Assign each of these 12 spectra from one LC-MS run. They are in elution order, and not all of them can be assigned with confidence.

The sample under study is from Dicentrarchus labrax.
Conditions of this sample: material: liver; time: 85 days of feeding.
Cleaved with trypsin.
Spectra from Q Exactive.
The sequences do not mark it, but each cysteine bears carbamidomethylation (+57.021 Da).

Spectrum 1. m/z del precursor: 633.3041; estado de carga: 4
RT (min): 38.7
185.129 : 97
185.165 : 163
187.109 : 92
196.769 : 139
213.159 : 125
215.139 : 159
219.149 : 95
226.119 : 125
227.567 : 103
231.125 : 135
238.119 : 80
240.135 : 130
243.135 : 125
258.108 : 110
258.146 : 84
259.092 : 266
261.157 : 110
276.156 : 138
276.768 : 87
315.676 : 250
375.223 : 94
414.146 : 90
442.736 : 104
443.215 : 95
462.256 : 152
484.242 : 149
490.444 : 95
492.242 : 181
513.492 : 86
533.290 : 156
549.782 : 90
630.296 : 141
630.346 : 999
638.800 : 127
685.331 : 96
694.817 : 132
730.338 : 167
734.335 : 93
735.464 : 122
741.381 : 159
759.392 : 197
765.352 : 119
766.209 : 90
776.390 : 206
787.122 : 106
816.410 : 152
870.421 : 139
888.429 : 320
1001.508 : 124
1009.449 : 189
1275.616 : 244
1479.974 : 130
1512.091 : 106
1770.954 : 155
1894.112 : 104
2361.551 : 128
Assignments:
276.156	y2 +EK
375.223	y3 +V
462.256	y4 +S
533.290	y5 +A
630.346	y6 +P
315.676	y6 2+
759.392	y7 +E
888.429	y8 +E
1001.508	y9 +I
630.296	b10 2+
765.352	b13 2+ +QAA
258.146	y2-H2O
741.381	y7-H2O
870.421	y8-H2O
492.242	b8-H2O 2+
443.215	internal AIEE
484.242	internal PASVE
Top hit: KVEKEEEEEEQAAIEEPASVEK
Confidence: 0.90

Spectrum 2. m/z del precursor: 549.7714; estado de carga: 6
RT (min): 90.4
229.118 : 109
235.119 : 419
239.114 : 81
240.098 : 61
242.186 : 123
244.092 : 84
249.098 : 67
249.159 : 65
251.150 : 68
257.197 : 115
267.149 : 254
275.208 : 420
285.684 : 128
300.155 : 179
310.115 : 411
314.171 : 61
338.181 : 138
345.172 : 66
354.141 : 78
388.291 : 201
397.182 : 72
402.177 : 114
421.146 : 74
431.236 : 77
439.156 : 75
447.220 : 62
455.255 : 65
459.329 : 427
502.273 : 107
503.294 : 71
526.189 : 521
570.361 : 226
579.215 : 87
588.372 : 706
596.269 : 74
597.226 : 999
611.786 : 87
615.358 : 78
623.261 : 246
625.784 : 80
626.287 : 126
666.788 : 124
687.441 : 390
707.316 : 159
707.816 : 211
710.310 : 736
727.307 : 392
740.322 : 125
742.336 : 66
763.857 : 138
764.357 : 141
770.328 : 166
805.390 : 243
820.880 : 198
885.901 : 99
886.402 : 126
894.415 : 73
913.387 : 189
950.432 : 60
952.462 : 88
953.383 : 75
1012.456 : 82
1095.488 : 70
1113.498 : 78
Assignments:
275.208	y2 +KK
388.291	y3 +I
459.329	y4 +A
588.372	y5 +E
687.441	y6 +V
710.310	b7
666.788	b12 2+
740.322	b13 2+ +F
257.197	y2-H2O
570.361	y5-H2O
285.684	y5-H2O 2+
300.155	internal VEA
310.115	internal HGD
314.171	internal EAI
354.141	internal SEH
402.177	internal THY
439.156	internal EHGD
623.261	internal PHLCD
770.328	internal PHLCDF
Top hit: LASEHGDPHLCDFLETHYLNEQVEAIKK
Confidence: 0.90

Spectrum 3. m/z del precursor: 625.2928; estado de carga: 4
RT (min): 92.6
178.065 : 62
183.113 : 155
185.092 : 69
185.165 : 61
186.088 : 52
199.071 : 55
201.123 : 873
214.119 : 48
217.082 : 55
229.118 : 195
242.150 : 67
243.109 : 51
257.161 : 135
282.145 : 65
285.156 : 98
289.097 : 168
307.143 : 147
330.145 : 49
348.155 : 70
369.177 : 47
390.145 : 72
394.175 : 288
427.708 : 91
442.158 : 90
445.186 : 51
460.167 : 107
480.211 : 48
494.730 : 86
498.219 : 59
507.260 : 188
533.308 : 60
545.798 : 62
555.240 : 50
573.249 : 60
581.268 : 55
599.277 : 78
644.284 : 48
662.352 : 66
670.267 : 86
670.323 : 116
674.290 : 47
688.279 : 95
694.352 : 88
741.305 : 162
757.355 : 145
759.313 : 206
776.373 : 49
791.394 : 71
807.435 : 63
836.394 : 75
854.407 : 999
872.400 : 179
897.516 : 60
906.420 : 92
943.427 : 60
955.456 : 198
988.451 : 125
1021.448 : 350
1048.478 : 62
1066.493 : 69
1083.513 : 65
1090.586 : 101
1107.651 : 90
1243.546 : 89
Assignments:
307.143	y2 +CK
394.175	y3 +S
507.260	y4 +L
670.323	y5 +Y
757.355	y6 +S
854.407	y7 +P
427.708	y7 2+
955.456	y8 +T
1083.513	y9 +Q
1243.546	y10 +C
229.118	b2 +EV
573.249	b6
688.279	b7 +D
759.313	b8 +A
872.400	b9 +L
836.394	y7-H2O
1066.493	y9-NH3
282.145	b3-H2O
369.177	b4-H2O
498.219	b5-H2O
555.240	b6-H2O
670.267	b7-H2O
741.305	b8-H2O
201.123	a2
185.092	internal PS
186.088	internal AGG
199.071	internal SE-H2O
214.119	internal GGV
217.082	internal SE
285.156	internal VAGG
289.097	internal CQ
330.145	internal PSY-H2O
348.155	internal PSY
390.145	internal CQT
445.186	internal GVCQ
Top hit: EVASEGDALVAGGVCQTPSYLSCK
Confidence: 0.99
Another precursor seems to contribute: IDTHNIIVNQLVFPDSERPCK (4+, m/z 624.57): b5 581.268, b6 694.352, y6 776.373, b7 807.435, y8 988.451

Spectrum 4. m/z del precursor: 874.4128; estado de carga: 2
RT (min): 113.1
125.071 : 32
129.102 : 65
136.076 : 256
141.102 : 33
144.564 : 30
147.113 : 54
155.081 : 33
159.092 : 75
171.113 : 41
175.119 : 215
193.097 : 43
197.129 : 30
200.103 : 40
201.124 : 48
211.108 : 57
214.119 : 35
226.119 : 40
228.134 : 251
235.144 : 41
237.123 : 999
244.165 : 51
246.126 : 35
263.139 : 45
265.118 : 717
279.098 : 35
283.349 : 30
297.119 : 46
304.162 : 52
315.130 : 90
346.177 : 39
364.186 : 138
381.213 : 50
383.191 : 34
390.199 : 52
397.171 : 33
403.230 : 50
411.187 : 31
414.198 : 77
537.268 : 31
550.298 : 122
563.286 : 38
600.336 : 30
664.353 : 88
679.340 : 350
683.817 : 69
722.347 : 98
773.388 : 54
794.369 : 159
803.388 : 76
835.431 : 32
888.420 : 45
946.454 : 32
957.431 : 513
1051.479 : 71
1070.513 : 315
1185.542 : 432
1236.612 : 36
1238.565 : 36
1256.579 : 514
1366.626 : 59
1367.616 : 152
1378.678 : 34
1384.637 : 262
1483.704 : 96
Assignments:
175.119	y1 +R
304.162	y2 +E
403.230	y3 +V
550.298	y4 +F
679.340	y5 +E
794.369	y6 +D
957.431	y7 +Y
1070.513	y8 +I
1185.542	y9 +D
1256.579	y10 +A
1384.637	y11 +Q
1483.704	y12 +V
265.118	b2 +TY
364.186	b3 +V
563.286	b5 +QA
1238.565	y10-H2O
1366.626	y11-H2O
1367.616	y11-NH3
683.817	y11-H2O 2+
346.177	b3-H2O
773.388	b7-H2O
1051.479	b9-H2O
237.123	a2
200.103	internal QA
228.134	internal VQ
235.144	internal YV-CO
263.139	internal YV
279.098	internal YD
315.130	internal QAD
414.198	internal VQAD
136.076	imm Y
Top hit: TYVQADIYDEFVER
Confidence: 0.99

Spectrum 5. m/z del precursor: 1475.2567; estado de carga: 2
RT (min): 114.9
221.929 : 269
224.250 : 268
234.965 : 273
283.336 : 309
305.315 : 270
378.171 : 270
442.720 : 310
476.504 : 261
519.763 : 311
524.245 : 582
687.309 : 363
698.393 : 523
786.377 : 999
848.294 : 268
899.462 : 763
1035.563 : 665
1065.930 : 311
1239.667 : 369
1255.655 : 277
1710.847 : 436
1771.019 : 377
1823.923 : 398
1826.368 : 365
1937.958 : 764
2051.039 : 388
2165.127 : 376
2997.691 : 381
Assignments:
698.393	y7
1035.563	y10 +HIS
1710.847	y17
1823.923	y18 +L
1937.958	y19 +N
2051.039	y20 +L
524.245	b5
687.309	b6 +Y
786.377	b7 +V
899.462	b8 +L
1239.667	b11 +LNL
Top hit: SIHDAYVLLNLGDSVTTDHISPAGNIAR
Confidence: 0.90

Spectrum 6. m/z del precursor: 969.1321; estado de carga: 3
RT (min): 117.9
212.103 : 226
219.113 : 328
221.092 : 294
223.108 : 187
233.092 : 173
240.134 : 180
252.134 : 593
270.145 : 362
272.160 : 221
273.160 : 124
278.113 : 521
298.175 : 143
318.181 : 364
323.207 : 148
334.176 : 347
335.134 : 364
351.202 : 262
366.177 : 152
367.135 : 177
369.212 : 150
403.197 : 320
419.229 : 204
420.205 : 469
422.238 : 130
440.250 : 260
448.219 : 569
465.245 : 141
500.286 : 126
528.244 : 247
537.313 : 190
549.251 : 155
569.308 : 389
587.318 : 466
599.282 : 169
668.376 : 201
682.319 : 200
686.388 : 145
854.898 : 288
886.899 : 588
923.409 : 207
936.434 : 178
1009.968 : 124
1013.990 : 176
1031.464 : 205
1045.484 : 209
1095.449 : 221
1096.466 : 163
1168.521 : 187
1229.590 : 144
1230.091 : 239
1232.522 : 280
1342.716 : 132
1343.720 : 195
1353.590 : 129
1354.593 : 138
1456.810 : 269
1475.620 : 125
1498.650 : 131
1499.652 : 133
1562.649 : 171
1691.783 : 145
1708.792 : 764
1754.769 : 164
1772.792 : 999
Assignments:
420.205	y4
549.251	y5 +E
923.409	y8 +NM(ox)L
1095.449	y10 +GD
1232.522	y11 +H
1475.620	y13 +GW
1562.649	y14 +S
1772.792	y16 +PI
886.899	y16 2+
936.434	y17 2+ +V
1009.968	y18 2+ +F
1045.484	y19 2+ +A
1229.590	y23 2+
334.176	b3 +IGY
448.219	b4 +N
1343.720	b13
1031.464	y10-CH4SO
1168.521	y11-CH4SO
1354.593	y12-CH4SO
1498.650	y14-CH4SO
1708.792	y16-CH4SO
1754.769	y16-H2O
854.898	y16-CH4SO 2+
528.244	b5-NH3
599.282	b6-NH3
252.134	internal PAT-H2O
270.145	internal PAT
272.160	internal ATV
298.175	internal PIS
318.181	internal VAF
335.134	internal GYN
369.212	internal PATV
419.229	internal TVAF
440.250	internal PATVA
587.318	internal PATVAF
1230.091	y23 2+ isotope
1499.652	y14-CH4SO isotope
Top hit: IGYNPATVAFVPISGWHGDNM(ox)LEGSEK
Confidence: 0.60
Alternative assignments: IGYNPATVAFVPISGWHGDNM(ox)LEASDK (confidence 0.35)

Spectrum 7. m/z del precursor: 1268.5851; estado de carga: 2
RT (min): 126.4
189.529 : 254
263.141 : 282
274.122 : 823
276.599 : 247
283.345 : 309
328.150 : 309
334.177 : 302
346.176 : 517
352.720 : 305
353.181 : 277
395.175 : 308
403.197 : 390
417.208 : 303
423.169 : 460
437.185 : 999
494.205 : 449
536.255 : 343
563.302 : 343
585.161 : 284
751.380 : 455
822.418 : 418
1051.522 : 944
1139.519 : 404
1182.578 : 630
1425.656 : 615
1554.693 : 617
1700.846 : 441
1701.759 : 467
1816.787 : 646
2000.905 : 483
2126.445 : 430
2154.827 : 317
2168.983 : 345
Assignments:
563.302	y5
751.380	y7 +TS
822.418	y8 +A
1051.522	y11 +GTA
1425.656	y14 +NEM
1554.693	y15 +E
1701.759	y16 +F
1816.787	y17 +D
2000.905	y19 +AL
274.122	b2 +LC
437.185	b3 +Y
536.255	b4 +V
263.141	internal YV
334.177	internal YVA
423.169	internal CYV
494.205	internal CYVA
Top hit: LCYVALDFENEMGTAATSSSLEK
Confidence: 0.99

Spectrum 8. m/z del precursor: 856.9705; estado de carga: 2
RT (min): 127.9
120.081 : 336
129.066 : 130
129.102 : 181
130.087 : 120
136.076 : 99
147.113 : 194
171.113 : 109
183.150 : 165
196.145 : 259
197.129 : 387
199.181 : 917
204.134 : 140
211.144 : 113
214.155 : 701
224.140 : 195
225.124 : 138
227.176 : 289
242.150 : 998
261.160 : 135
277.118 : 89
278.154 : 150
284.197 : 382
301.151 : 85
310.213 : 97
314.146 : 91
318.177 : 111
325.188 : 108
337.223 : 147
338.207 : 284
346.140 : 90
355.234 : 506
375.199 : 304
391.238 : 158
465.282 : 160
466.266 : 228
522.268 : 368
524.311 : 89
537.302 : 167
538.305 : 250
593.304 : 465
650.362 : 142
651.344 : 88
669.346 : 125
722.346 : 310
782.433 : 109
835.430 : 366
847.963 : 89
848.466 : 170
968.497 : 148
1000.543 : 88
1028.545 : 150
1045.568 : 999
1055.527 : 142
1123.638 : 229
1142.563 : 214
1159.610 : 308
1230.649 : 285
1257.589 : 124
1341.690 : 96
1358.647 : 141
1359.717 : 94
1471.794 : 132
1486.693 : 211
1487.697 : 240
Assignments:
147.113	y1 +K
204.134	y2 +G
318.177	y3 +N
375.199	y4 +G
522.268	y5 +F
593.304	y6 +A
722.346	y7 +E
835.430	y8 +L
1045.568	y10 +PI
1159.610	y11 +N
1230.649	y12 +A
1471.794	y14 +LQ
242.150	b2 +QL
355.234	b3 +L
129.102	y1-H2O
130.087	y1-NH3
301.151	y3-NH3
1028.545	y10-NH3
1341.690	y13-NH3
224.140	b2-H2O
225.124	b2-NH3
337.223	b3-H2O
338.207	b3-NH3
465.282	b4-H2O
466.266	b4-NH3
537.302	b5-NH3
650.362	b6-H2O
651.344	b6-NH3
214.155	a2
847.963	prec-H2O 2+
183.150	internal PI-CO
199.181	internal LL-CO
211.144	internal PI
227.176	internal LL
314.146	internal QAN
325.188	internal NPI
524.311	internal PILEA
120.081	imm F
848.466	prec-H2O 2+ isotope
Top hit: QLLQANPILEAFGNGK
Confidence: 0.99

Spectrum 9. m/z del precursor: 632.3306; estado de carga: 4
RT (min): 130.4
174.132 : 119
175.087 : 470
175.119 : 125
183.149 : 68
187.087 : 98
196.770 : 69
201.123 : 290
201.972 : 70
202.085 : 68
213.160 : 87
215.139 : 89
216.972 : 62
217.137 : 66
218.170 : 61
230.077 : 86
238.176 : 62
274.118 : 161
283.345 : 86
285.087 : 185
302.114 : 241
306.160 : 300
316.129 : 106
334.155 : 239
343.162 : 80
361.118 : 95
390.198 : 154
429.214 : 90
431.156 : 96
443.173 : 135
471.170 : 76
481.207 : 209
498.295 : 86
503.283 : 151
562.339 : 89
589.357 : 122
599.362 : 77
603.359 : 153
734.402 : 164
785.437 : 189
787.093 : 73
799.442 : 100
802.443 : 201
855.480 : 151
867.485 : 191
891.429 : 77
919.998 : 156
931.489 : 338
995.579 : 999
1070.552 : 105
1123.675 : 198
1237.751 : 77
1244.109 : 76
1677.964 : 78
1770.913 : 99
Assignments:
599.362	y5
785.437	y6 +W
995.579	y8 +PI
498.295	y8 2+
1123.675	y9 +K
562.339	y9 2+
855.480	y14 2+
919.998	y15 2+ +E
1070.552	y17 2+ +DW
201.123	b2 +TV
343.162	internal NDI
361.118	internal MND
429.214	internal WEL
431.156	internal DWE
Top hit: TVWDWELMNDIKPIWQRPAK
Confidence: 0.90

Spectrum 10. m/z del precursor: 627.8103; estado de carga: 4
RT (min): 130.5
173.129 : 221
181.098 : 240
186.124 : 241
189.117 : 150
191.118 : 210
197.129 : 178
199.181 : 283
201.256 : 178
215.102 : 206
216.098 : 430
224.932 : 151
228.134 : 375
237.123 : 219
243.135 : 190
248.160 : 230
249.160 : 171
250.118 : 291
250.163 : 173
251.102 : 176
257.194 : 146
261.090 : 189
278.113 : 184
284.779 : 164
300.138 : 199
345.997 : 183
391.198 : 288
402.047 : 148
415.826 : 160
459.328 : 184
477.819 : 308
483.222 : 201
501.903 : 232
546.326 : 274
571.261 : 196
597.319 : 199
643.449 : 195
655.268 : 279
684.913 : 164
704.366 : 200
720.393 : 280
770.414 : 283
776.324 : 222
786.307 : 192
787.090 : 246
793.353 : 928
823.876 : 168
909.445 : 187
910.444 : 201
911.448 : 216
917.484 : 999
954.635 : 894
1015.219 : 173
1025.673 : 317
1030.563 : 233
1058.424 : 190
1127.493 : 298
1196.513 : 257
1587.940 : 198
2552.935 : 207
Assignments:
248.160	y2 +TK
546.326	y5 +AQV
770.414	y7 +SH
917.484	y8 +F
1030.563	y9 +I
597.319	y10 2+ +Y
483.222	b4-H2O
655.268	b6-H2O
786.307	b7-H2O
Top hit: EENKGDMANVLNYIFSHAQVTK
Confidence: 0.90
Another precursor seems to contribute: SAGVAFHSYYMASIAPTLLAALKK (4+, m/z 628.34): b3 216.098, y4 459.328, y6 643.449, y9 954.635, y10 1025.673

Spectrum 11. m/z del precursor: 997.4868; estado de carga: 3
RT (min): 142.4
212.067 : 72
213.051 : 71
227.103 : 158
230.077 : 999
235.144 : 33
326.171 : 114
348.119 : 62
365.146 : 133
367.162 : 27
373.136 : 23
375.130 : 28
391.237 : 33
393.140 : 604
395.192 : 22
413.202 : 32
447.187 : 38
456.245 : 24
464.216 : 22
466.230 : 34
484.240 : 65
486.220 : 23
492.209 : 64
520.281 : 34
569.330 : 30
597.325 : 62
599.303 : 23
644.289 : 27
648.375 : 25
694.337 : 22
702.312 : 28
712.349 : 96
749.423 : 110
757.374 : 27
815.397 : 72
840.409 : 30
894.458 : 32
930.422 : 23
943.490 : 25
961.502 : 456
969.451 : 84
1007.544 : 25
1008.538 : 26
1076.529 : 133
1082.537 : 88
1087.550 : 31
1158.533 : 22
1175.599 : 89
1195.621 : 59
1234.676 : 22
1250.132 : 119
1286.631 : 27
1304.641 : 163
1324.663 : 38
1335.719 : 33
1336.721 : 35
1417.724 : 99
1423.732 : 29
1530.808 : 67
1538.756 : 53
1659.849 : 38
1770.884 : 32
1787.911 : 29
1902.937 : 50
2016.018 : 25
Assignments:
391.237	y3 +MLK
520.281	y4 +E
648.375	y5 +K
749.423	y6 +T
961.502	y8 +PD
1076.529	y9 +D
1175.599	y10 +V
1304.641	y11 +E
1417.724	y12 +I
1530.808	y13 +L
1659.849	y14 +E
1787.911	y15 +Q
894.458	y15 2+
1902.937	y16 +D
2016.018	y17 +L
1087.550	y19 2+ +SA
1250.132	y22 2+ +PEV
230.077	b2 +DN
393.140	b3 +Y
492.209	b4 +V
943.490	y8-H2O
1286.631	y11-H2O
1770.884	y15-NH3
212.067	b2-H2O
213.051	b2-NH3
375.130	b3-H2O
365.146	a3
464.216	a4
227.103	internal PE
326.171	internal VPE
373.136	internal DQE
413.202	internal PEVS
484.240	internal PEVSA
486.220	internal LDQE
597.325	internal PEVSAL
702.312	internal PDTKEM
Top hit: DNYVPEVSALDQELIEVDPDTKEMLK
Confidence: 0.99

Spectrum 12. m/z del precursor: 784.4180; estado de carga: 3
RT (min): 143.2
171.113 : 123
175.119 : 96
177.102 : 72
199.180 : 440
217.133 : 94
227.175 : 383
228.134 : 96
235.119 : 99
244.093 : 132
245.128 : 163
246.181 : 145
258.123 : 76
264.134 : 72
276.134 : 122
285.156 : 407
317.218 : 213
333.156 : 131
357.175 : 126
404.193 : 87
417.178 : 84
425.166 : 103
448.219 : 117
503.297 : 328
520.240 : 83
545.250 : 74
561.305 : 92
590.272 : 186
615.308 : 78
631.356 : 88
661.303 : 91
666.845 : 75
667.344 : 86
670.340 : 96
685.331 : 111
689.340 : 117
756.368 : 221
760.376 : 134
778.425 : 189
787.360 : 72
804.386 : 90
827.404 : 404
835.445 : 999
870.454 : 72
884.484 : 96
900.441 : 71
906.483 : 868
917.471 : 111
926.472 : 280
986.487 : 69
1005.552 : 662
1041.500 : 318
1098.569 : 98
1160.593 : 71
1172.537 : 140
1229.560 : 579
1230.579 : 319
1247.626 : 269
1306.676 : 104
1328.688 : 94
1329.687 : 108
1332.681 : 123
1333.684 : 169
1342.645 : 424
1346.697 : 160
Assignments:
246.181	y2 +VK
317.218	y3 +A
503.297	y4 +W
631.356	y5 +Q
778.425	y6 +F
835.445	y7 +G
906.483	y8 +A
1005.552	y9 +V
1306.676	y12 +DSV
285.156	b3 +GVQ
448.219	b4 +Y
561.305	b5 +L
804.386	b7 +NE
917.471	b8 +I
1160.593	b10 +KD
1247.626	b11 +S
1346.697	b12 +V
787.360	b7-NH3
900.441	b8-NH3
615.308	b11-H2O 2+
1328.688	b12-H2O
171.113	internal VA
228.134	internal VQ
244.093	internal NE
258.123	internal WA
276.134	internal FQ
333.156	internal GFQ
357.175	internal LNE
404.193	internal AGFQ
520.240	internal YLNE
1329.687	b12-H2O isotope
Top hit: GVQYLNEIKDSVVAGFQWAVK
Confidence: 0.99
Another precursor seems to contribute: IIIGMDVAASEFFR (2+, m/z 784.91): y1 175.119, b2 227.175, y5 685.331, y6 756.368, y7 827.404, y8 926.472, y9 1041.500, y10 1172.537, y11 1229.560, y12 1342.645